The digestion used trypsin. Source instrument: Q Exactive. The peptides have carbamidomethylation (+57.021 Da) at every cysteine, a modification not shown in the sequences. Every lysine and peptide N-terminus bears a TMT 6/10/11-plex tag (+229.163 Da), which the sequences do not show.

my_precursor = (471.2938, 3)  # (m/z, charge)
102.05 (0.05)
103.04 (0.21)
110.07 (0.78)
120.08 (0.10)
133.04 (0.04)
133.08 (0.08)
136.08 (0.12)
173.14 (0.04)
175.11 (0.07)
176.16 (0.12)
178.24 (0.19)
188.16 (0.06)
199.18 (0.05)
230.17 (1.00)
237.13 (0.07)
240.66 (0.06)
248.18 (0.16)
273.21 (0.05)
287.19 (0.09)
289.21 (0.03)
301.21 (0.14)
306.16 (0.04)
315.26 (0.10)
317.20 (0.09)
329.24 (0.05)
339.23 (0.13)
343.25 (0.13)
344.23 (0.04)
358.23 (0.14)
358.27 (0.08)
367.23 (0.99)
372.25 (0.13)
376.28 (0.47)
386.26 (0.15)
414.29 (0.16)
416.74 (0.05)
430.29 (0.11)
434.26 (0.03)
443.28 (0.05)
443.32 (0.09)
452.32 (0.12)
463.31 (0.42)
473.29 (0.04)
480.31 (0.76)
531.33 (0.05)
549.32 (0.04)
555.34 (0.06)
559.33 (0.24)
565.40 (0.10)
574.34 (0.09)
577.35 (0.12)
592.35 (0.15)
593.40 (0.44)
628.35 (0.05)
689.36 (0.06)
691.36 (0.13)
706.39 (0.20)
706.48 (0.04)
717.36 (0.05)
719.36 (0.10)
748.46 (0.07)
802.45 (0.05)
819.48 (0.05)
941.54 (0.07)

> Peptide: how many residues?
The peptide is 8 residues long.

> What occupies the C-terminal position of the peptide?
Lysine (K)

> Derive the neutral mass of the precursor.
Applying (m/z − 1.00728) × 3 yields 1410.860 Da.

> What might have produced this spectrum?
#1 HILINESK - 99%

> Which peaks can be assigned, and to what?
- y1+, 376.28
- y2+, 463.31
- y3+, 592.35
- y4+, 706.39
- y5+, 819.48
- b1+, 367.23
- b2+, 480.31
- b2++, 240.66
- b3+, 593.40
- b4+, 706.48
- y1-H2O+, 358.27
- y3-H2O+, 574.34
- y4-NH3+, 689.36
- y5-NH3+, 802.45
- a1+, 339.23
- a2+, 452.32
- a3+, 565.40
- Imm-H, 110.07
- cleaved tag, 230.17

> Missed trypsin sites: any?
The peptide contains none.

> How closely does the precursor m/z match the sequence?
Error in ppm: -0.3 (calculated m/z 471.2940).

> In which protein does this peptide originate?
Trafficking protein particle complex subunit 8 (TRAPPC8, Q9Y2L5), residues 626 to 633.

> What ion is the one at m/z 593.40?
m/z 593.40, ion b3+, the first 3 residues (HIL), charge 1+.